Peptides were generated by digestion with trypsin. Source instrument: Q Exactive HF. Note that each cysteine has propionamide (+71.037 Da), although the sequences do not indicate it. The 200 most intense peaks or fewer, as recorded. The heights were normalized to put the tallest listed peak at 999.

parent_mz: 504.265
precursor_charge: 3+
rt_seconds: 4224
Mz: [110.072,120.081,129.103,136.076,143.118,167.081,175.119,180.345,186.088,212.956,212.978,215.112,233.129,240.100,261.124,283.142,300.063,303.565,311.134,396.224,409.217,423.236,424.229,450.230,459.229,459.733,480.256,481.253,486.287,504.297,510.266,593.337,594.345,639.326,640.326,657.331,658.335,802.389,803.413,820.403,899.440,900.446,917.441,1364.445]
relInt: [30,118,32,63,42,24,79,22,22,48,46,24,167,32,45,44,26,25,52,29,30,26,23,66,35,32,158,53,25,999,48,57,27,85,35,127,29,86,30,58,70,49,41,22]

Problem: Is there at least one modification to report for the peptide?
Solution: Yes. What should be reported: cyclisation to pyroglutamate on the N-terminus.

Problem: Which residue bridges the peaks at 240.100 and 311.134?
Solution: A gap of 71.034 fits alanine (A), residue mass 71.037.

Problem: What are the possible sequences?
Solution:
  [Gln->pyro-Glu]-QGAAIGIPYFTAYR	very likely, 90%

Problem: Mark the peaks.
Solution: 233.129 int. PY-CO; 657.331 y5+; 120.081 imm. F; 802.389 y6-H2O+; 639.326 y5-H2O+; 175.119 y1+; 899.440 y7-H2O+; 450.230 y7-H2O++; 136.076 imm. Y; 820.403 y6+; 311.134 b4+; 900.446 y7-H2O+ isotope; 510.266 y4+; 261.124 int. PY; 283.142 a4+; 917.441 y7+; 459.229 y7++; 640.326 y5-H2O+ isotope; 459.733 y7++ isotope; 240.100 b3+; 409.217 y3+; 658.335 y5+ isotope